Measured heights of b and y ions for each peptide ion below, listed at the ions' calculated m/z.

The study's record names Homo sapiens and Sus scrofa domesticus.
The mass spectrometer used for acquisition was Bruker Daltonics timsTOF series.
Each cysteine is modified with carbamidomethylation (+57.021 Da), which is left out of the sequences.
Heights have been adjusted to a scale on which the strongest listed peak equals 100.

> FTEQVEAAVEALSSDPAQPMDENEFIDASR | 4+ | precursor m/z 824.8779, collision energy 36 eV
	1423.616/30 = y12+
	1195.523/34 = y10+
	1175.558/51 = b11+
	1104.521/49 = b10+
	1080.496/22 = y9+
	1004.931/85 = y18++
	975.478/66 = b9+
	951.453/53 = y8+
	917.899/82 = y16++
	876.410/47 = b8+
	860.386/92 = y15++
	837.410/57 = y7+
	805.373/27 = b7+
	776.341/76 = y13++
	734.336/85 = b6+
	712.312/56 = y12++
	708.367/82 = y6+
	605.293/74 = b5+
	561.299/100 = y5+
	506.225/51 = b4+
	448.215/80 = y4+
	333.188/74 = y3+
	249.123/72 = b2+

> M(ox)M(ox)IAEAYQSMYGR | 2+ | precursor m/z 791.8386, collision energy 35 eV
	1288.599/66 = y11+
	1188.473/30 = b10+
	1175.515/49 = y10+
	1104.478/100 = y9+
	1057.433/79 = b9+
	975.435/34 = y8+
	904.398/42 = y7+
	842.342/37 = b7+
	741.335/36 = y6+
	679.279/44 = b6+
	613.276/47 = y5+
	608.242/34 = b5+
	526.244/66 = y4+
	479.199/32 = b4+
	408.162/77 = b3+
	395.204/74 = y3+
	295.078/58 = b2+

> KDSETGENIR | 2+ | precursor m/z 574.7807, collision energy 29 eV
	1020.459/90 = y9+
	905.432/77 = y8+
	689.358/42 = y6+
	588.310/29 = y5+
	460.204/100 = b4+
	402.246/87 = y3+
	244.129/91 = b2+

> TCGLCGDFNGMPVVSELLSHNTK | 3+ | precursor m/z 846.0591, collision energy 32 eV
	1323.727/40 = y12+
	1226.674/11 = y11+
	1213.443/49 = b11+
	1145.008/23 = b21++
	1138.046/71 = y21++
	1127.605/42 = y10+
	1109.535/49 = y20++
	1052.993/59 = y19++
	972.978/36 = y18++
	941.505/39 = y8+
	764.270/50 = b7+
	699.378/89 = y6+
	662.367/43 = y12++
	649.243/46 = b6+
	592.222/66 = b5+
	586.294/65 = y5+
	432.191/10 = b4+
	319.107/100 = b3+

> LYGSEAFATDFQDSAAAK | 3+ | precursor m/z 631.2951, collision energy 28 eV
	1271.590/10 = y12+
	1202.536/22 = b11+
	1124.522/17 = y11+
	1055.468/19 = b10+
	1053.485/8 = y10+
	952.437/20 = y9+
	940.441/7 = b9+
	889.897/48 = y17++
	839.393/14 = b8+
	837.410/41 = y8+
	768.356/24 = b7+
	690.342/44 = y7+
	621.288/50 = b6+
	562.283/73 = y6+
	550.251/73 = b5+
	527.246/100 = y10++
	447.256/16 = y5+
	419.209/53 = y8++
	334.176/43 = b3+

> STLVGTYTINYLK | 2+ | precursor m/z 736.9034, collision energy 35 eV
	1171.636/45 = y10+
	1072.567/53 = y9+
	914.498/57 = y7+
	751.435/44 = y6+
	302.171/100 = b3+

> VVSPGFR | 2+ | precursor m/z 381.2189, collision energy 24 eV
	662.362/45 = y6+
	563.294/100 = y5+
	476.262/61 = y4+
	379.209/34 = y3+
	322.187/19 = y2+

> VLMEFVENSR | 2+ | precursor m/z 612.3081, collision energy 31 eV
	1011.456/43 = y8+
	880.416/33 = y7+
	751.373/63 = y6+
	604.305/32 = y5+
	505.237/100 = y4+
	262.151/67 = y2+

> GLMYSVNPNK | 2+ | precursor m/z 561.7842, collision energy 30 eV
	1065.540/4 = y9+
	952.456/49 = y8+
	821.415/100 = y7+
	658.352/91 = y6+
	651.317/14 = b6+
	571.320/85 = y5+
	552.249/13 = b5+
	472.251/29 = y4+
	465.217/14 = b4+
	358.208/61 = y3+
	302.153/35 = b3+
	261.156/11 = y2+

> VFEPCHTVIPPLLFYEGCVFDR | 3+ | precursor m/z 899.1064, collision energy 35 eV
	1503.803/15 = b13+
	1305.593/19 = y10+
	1192.509/14 = y9+
	1083.529/47 = b9+
	1045.441/26 = y8+
	1000.503/63 = b17++
	970.445/65 = b8+
	907.471/57 = b15++
	882.377/7 = y7+
	871.377/35 = b7+
	863.437/62 = y14++
	825.939/65 = b14++
	806.895/74 = y13++
	753.335/72 = y6+
	752.405/76 = b13++
	696.313/38 = y5+
	695.863/100 = b12++
	653.300/53 = y10++
	639.321/53 = b11++
	596.758/47 = y9++
	590.795/44 = b10++
	542.268/86 = b9++
	536.283/55 = y4+
	523.224/36 = y8++
	437.214/42 = y3+
	376.187/32 = b3+
	290.146/47 = y2+

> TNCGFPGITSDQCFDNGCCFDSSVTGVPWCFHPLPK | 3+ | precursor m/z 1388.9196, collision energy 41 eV
	1438.730/39 = y12+
	1438.573/32 = b13+
	1181.592/39 = y9+
	1176.024/85 = y20++
	847.377/64 = b8+
	640.834/100 = y10++
	591.361/36 = y5+
	591.300/88 = y9++
	580.218/83 = b5+
	454.302/43 = y4+
	433.150/87 = b4+

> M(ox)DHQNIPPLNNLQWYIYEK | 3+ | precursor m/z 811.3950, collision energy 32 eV
	1370.674/19 = y10+
	1176.547/28 = b10+
	1142.588/53 = y8+
	1079.015/51 = b17++
	1029.504/41 = y7+
	997.483/42 = b16++
	952.999/48 = y15++
	940.941/76 = b15++
	901.445/21 = y6+
	859.409/38 = b14++
	852.367/36 = b7+
	839.435/82 = y13++
	766.370/40 = b13++
	755.314/69 = b6+
	715.366/38 = y5+
	685.841/100 = y10++
	645.798/64 = b11++
	642.230/55 = b5+
	588.777/73 = b10++
	552.303/58 = y4+
	531.755/8 = b9++
	475.213/76 = b8++
	451.226/79 = y6++
	439.219/49 = y3+
	426.687/69 = b7++
	276.155/45 = y2+